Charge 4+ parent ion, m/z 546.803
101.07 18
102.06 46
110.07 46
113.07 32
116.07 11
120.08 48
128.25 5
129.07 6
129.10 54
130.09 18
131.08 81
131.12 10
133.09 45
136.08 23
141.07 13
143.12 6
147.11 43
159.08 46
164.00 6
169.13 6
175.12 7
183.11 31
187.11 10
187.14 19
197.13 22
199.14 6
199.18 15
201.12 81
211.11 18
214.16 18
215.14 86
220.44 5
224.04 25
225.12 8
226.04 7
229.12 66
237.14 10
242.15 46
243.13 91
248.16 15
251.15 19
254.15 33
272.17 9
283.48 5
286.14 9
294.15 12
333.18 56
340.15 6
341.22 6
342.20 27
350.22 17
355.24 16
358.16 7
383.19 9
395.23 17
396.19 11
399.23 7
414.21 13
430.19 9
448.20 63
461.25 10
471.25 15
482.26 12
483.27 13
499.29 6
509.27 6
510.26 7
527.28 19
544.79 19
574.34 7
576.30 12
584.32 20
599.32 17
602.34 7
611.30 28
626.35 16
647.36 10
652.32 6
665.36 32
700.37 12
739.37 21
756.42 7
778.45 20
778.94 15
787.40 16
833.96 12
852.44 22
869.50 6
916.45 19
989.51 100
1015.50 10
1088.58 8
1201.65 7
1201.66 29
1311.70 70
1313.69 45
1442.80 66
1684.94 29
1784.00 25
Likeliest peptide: GTLEVEIIQLVHLYKN(deam)GEK 0.99
Share of listed intensity explained: 70%
Cleavages seen: 15 of 18
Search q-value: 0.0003
Protein: Arginine--tRNA ligase (argS, P46906)
Position in protein: 362-380
Organism: Bacillus subtilis
Residues the ladder does not order: G1-T2, L3-E4, G17-E18
Fragment matches: Q immonium at 101.07, E immonium at 102.06, H immonium at 110.07, y_1-H2O at 129.10, y_1-NH3 at 130.09, a_2 at 131.08, Y immonium at 136.08, b_2-H2O at 141.07, y_1 at 147.11, b_2 at 159.08, int. TL-CO at 187.14, int. TL-H2O at 197.13, int. EV-CO at 201.12, int. EV-H2O at 211.11, int. IQ-CO at 214.16, int. TL at 215.14, int. LE-H2O at 225.12, int. EV at 229.12, int. VH at 237.14, int. IQ at 242.15, int. LE at 243.13, int. HL at 251.15, b_3-H2O at 254.15, y_3 at 333.18, int. EVE-H2O at 340.15, int. QLV at 341.22, int. LEV at 342.20, int. IIQ at 355.24, int. EVE at 358.16, b_4-H2O at 383.19, y_4-H2O at 430.19, y_4 at 448.20, int. LEVE at 471.25, b_5-H2O at 482.26, y_9 2+ at 544.79, y_5 at 576.30, b_6-H2O at 611.30, y_11 2+ at 665.36, y_6 at 739.37, y_13 2+ at 778.45, y_14-H2O 2+ at 833.96, y_7 at 852.44, y_8 at 989.51, y_9 at 1088.58, y_10 at 1201.66, y_11-H2O at 1311.70, y_12 at 1442.80, y_14 at 1684.94, y_15 at 1784.00

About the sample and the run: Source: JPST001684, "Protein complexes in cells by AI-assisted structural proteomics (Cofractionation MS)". This sample is of Bacillus subtilis subsp. subtilis str. 168 origin. The sample: strain: 168. Enzymatic digestion was performed using trypsin. Instrument used: Q Exactive.